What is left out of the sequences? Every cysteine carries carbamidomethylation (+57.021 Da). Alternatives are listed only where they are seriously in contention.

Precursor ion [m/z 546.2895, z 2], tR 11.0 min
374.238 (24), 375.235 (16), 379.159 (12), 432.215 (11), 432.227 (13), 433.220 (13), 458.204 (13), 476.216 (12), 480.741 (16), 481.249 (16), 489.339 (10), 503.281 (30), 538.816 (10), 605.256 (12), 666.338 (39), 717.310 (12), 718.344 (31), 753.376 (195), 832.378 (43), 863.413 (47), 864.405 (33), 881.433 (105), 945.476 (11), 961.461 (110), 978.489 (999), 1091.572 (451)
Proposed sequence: IPQSYENLK (0.99)
Modifications: none
Error: -1.3 ppm
Protein: Protein HRI1 (HRI1, Q05905)
Location: 217-225
Precursor neutral mass: 1090.564 Da
Annotated peaks:
- 978.489: y8
- 1091.572: precursor
- 753.376: y6
- 961.461: y8-NH3
- 881.433: y7
- 863.413: y7-H2O
- 832.378: b7
- 666.338: y5
- 864.405: y7-NH3
- 718.344: b6
- 503.281: y4
- 374.238: y3
- 480.741: y8-H2O++
- 605.256: int(PQSYE)
- 476.216: int(PQSY)
- 379.159: int(QSY)
- 432.215: y7-H2O++
- 945.476: b8

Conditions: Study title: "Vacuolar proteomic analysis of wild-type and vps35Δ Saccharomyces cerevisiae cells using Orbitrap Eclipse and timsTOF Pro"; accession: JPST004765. The sample under study is from Saccharomyces cerevisiae. The sample: strain: BY4741; material: isolated vacuoles; genotype: wild type; time: stationary phase. Digested with trypsin.